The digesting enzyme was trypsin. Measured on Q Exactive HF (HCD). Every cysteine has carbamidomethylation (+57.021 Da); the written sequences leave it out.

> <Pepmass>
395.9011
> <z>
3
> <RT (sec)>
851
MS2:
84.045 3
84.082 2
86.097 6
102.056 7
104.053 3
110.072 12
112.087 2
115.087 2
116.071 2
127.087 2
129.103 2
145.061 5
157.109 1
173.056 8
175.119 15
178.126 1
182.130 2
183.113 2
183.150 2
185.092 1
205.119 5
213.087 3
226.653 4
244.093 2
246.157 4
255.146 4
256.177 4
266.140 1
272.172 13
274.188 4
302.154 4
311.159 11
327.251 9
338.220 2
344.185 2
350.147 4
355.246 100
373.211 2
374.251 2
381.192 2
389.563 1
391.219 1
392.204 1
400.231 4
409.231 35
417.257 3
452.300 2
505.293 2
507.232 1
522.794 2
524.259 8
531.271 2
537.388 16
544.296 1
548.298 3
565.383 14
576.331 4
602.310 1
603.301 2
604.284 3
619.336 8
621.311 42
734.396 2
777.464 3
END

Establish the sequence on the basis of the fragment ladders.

A neutral mass of 1184.681 Da follows from the precursor at m/z 395.9011 with charge 3+.

The y-ion series, read from the C-terminus, with a start of 19.018 (water plus a proton):
y1 175.119: +156.101 = R
y2 272.172: +97.053 = P
y3 409.231: +137.059 = H
y4 524.259: +115.028 = D
y5 621.311: +97.052 = P
y6 734.396: +113.085 = L/I
Whole peptide (MH+) minus the last y ion: 451.29 = residues not identified by this step

The b series goes from the N-terminus, and its starting value is a proton (1.007):
b2 256.177: +255.170 = a gap, perhaps R + V
b3 355.246: +99.069 = V
b4 452.300: +97.054 = P
b5 565.383: +113.083 = L/I
b7 777.464: +212.081 = a gap, perhaps D + P
The whole peptide (MH+ - H2O) lies 390.21 above the last b ion, matching residues not identified by this step

Sequence with mass gaps: <gap 255.170>VPLPDHPR. Read L as L or I.

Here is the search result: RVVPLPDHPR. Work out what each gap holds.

RV accounts for the 255.170 gap (calc. 255.170).
Peptide mass: 1184.678 Da (calculated).

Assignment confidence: 99%
Marked peaks: {"86.097": "L/I immonium", "110.072": "H immonium", "112.087": "R-17 immonium", "157.109": "y1-18", "175.119": "y1", "178.126": "b3(2+)", "185.092": "internal PD-28", "205.119": "y3(2+)", "213.087": "internal PD", "226.653": "b4(2+)", "255.146": "y2-17", "256.177": "b2", "272.172": "y2", "274.188": "b5-18(2+)", "302.154": "y5-18(2+)", "311.159": "y5(2+)", "327.251": "a3", "338.220": "b3-17", "350.147": "internal PDH", "355.246": "b3", "391.219": "y3-18", "392.204": "y3-17", "409.231": "y3", "452.300": "b4", "507.232": "y4-17", "524.259": "y4", "537.388": "a5", "565.383": "b5", "603.301": "y5-18", "604.284": "y5-17", "621.311": "y5", "734.396": "y6", "777.464": "b7"}